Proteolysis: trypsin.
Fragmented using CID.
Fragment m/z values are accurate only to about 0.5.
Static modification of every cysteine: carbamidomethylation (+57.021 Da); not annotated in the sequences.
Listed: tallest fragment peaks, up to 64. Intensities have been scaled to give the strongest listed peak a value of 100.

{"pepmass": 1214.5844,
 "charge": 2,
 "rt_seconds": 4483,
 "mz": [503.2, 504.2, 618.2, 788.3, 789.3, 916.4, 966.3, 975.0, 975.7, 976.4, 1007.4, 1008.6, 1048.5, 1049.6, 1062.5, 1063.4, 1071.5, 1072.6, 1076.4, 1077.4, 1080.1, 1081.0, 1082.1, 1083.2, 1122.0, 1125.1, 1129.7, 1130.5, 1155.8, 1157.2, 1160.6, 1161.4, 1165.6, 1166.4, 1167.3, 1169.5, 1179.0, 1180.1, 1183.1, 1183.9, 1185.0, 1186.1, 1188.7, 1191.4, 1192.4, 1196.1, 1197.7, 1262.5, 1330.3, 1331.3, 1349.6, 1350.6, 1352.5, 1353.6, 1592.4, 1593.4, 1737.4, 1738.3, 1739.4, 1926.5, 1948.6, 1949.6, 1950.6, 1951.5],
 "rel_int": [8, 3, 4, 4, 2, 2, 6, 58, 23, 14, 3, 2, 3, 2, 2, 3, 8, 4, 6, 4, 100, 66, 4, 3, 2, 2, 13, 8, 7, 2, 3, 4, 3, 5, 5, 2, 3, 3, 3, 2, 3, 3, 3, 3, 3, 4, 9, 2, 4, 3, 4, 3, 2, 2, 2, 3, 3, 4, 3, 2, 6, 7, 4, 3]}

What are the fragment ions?
y5+ 503.2, y6+ 618.2, y8+ 788.3, y9+ 916.4, y10+ 1076.4, y11+ 1262.5, y12+ 1349.6, y18++ 975.0, y20++ 1080.1, y21++ 1129.7, y22++ 1186.1, b12+ 1166.4, b13+ 1352.5, b11-NH3+ 1062.5, y20-H2O++ or y20-NH3++ 1071.5, y5+ isotope 504.2, y8+ isotope 789.3, y10+ isotope 1077.4, y12+ isotope 1350.6, b13+ isotope 1353.6

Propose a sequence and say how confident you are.
GLVPLPGSNDESWCQGLDGLASR [high]

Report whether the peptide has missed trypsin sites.
Zero.

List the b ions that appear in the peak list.
b12 and b13.

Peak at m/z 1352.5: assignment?
m/z 1352.5 = b13+; the first 13 residues (GLVPLPGSNDESW), charge 1+.